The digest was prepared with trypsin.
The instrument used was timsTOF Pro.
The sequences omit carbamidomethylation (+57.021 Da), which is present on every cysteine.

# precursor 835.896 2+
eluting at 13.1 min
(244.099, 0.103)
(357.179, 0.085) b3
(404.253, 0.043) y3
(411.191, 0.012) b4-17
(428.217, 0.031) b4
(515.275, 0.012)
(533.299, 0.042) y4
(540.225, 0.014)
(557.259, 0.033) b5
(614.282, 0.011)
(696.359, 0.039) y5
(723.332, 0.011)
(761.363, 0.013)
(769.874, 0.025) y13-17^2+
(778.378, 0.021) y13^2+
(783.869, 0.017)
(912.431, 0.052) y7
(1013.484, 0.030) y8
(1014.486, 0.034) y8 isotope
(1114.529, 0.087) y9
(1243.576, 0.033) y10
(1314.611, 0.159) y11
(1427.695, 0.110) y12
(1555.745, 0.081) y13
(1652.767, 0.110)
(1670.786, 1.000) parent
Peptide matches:
1. DQIAETTSEYEKEK	high
Formula: C70H111N17O30
Calculated mass: 1669.7683 Da
Matched intensity: 87%
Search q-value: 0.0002
Neutral mass: 1669.777 Da
Residues the ladder does not order: S8-E9, K12-K14